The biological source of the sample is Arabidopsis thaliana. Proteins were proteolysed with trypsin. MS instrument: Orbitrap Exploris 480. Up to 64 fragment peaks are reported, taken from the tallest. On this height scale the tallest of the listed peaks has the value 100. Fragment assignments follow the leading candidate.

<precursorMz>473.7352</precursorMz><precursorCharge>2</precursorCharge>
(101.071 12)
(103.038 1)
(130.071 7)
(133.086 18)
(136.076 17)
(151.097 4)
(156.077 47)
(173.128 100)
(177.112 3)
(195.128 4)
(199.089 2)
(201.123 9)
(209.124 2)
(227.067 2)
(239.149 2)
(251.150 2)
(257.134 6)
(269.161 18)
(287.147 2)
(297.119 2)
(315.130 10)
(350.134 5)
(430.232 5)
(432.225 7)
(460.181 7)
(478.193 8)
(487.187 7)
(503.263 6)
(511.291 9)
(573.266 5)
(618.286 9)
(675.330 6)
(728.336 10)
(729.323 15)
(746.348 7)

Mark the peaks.
156.077 = y1 +H, 269.161 = y2 +I, 432.225 = y3 +Y, 503.263 = y4 +A, 618.286 = y5 +D, 746.348 = y6 +Q, 201.123 = b2 +SI, 251.150 = y2-H2O, 728.336 = y6-H2O, 729.323 = y6-NH3, 173.128 = a2, 315.130 = internal QDA, 350.134 = internal DAY, 478.193 = internal QDAY, 101.071 = immonium Q, 136.076 = immonium Y

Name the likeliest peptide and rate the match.
SIQDAYIH
Conf.: confident
Other possibilities: n/a

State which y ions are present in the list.
y1, y2, y3, y4, y5 and y6.

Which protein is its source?
Phospholipase D alpha 1 (PLDALPHA1, Q38882), residues 501 to 508; it is shared, with other genes numbering 5.